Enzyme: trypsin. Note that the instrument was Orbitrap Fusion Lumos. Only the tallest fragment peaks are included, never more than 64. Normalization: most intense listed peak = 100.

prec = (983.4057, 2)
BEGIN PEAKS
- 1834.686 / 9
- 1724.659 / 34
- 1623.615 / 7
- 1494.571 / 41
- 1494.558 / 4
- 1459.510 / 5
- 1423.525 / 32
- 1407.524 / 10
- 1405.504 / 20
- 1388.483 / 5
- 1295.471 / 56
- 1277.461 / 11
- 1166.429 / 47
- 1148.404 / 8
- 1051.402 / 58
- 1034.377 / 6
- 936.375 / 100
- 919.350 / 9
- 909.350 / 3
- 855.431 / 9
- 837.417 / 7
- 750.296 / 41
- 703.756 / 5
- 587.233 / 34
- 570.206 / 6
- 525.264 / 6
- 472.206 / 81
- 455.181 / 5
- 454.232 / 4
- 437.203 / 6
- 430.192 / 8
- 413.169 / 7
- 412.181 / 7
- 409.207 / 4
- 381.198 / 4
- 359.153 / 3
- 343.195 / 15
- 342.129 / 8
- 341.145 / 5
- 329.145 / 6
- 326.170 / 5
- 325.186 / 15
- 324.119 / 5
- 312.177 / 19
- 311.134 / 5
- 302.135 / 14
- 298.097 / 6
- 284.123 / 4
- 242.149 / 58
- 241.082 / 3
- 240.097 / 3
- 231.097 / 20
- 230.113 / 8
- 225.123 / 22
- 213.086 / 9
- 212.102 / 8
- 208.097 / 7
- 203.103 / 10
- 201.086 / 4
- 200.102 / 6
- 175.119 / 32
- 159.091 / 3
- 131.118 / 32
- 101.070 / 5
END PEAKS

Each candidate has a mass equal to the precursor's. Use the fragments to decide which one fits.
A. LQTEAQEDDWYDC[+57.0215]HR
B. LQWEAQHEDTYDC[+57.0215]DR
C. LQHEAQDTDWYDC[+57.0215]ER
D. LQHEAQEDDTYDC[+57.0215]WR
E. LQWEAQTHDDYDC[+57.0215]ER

Result: A, LQTEAQEDDWYDC[+57.0215]HR. Count of matched b and y ions: 15 for A, 3 for B, 3 for C, 3 for D and 3 for E.

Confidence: near certain, 99%
Annotation: 101.070 imm(Q) | 159.091 imm(W) | 175.119 y(1) | 200.102 internal-AQ | 201.086 internal-EA | 203.103 internal-TE-CO | 212.102 internal-QT-H2O | 213.086 internal-TE-H2O | 225.123 b(2)-NH3 | 230.113 internal-QT | 231.097 internal-TE | 242.149 b(2) | 284.123 internal-TEA-H2O | 298.097 internal-C[+57.0215]H | 302.135 internal-TEA | 311.134 internal-EAQ-H2O | 312.177 y(2) | 325.186 b(3)-H2O | 326.170 b(3)-NH3 | 329.145 internal-EAQ | 341.145 internal-QTE-H2O | 343.195 b(3) | 359.153 internal-QTE | 430.192 internal-QTEA | 454.232 b(4)-H2O | 455.181 y(3)-NH3 | 472.206 y(3) | 525.264 b(5)-H2O | 570.206 y(4)-NH3 | 587.233 y(4) | 703.756 y(10)-NH3 2+ | 750.296 y(5) | 919.350 y(6)-NH3 | 936.375 y(6) | 1034.377 y(7)-NH3 | 1051.402 y(7) | 1166.429 y(8) | 1277.461 y(9)-H2O | 1295.471 y(9) | 1423.525 y(10) | 1494.571 y(11) | 1623.615 y(12) | 1724.659 y(13)